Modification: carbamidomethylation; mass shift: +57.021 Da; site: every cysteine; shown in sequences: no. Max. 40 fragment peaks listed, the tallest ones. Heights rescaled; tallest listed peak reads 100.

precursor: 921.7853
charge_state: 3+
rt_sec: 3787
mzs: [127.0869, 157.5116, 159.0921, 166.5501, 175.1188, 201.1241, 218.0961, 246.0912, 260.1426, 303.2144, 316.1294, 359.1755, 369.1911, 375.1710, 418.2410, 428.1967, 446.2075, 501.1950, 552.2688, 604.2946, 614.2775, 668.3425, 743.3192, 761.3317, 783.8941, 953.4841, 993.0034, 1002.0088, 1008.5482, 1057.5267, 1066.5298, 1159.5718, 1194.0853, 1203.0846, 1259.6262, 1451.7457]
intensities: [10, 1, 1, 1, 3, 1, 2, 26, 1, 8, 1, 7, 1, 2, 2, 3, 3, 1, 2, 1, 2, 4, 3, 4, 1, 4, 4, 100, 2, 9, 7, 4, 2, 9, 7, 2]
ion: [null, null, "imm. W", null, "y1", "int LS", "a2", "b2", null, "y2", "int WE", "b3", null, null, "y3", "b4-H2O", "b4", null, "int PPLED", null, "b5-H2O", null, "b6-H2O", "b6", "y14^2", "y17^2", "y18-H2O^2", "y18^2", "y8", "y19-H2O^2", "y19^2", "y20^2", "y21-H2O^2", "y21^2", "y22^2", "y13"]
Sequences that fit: {"[Carbamyl]-AMLSWEPPLEDGGSEITNYIVDKR": "99%"}
Modified residues: carbamylation on the N-terminus
Formula: C121H187N31O41S
Monoisotopic mass: 2762.3221 Da
Mass error: +4.3 ppm
Intensity explained: 91%
Bonds covered: 12 of 23
Source protein: Titin (TTN, Q8WZ42)
Position in protein: 20332-20355

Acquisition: The sample under study is from Homo sapiens. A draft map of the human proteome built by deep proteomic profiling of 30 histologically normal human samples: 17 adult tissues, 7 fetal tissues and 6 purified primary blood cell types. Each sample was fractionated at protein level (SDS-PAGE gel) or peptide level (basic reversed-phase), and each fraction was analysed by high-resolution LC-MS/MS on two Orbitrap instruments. The peptides come from proteins digested with trypsin. The method of fragmentation was HCD.